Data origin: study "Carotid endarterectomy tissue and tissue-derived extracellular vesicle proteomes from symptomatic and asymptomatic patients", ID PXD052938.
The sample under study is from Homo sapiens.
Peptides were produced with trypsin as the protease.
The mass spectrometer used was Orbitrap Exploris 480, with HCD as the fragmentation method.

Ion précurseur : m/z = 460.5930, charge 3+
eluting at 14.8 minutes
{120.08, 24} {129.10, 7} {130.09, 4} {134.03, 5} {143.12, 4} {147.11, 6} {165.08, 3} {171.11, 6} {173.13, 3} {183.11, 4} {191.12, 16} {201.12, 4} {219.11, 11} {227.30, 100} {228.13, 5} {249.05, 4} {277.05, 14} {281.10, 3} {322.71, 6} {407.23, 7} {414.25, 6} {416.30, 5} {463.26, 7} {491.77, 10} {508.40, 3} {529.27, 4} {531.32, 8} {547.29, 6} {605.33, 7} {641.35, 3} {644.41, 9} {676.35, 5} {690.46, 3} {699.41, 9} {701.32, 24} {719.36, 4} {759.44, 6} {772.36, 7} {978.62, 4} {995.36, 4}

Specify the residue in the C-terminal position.
Residue: lysine (K).

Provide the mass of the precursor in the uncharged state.
(m/z − 1.00728) × 3 = 1378.757 Da.

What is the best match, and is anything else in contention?
VAVQGPEPARVEK
Confidence in the match: 99%

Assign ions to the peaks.
147.11	y1
531.32	y4
699.41	y6
463.26	y8(2+)
491.77	y9(2+)
605.33	y11(2+)
171.11	b2
129.10	y1-H2O
130.09	y1-NH3
547.29	y10-NH3(2+)
143.12	a2

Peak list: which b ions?
b2.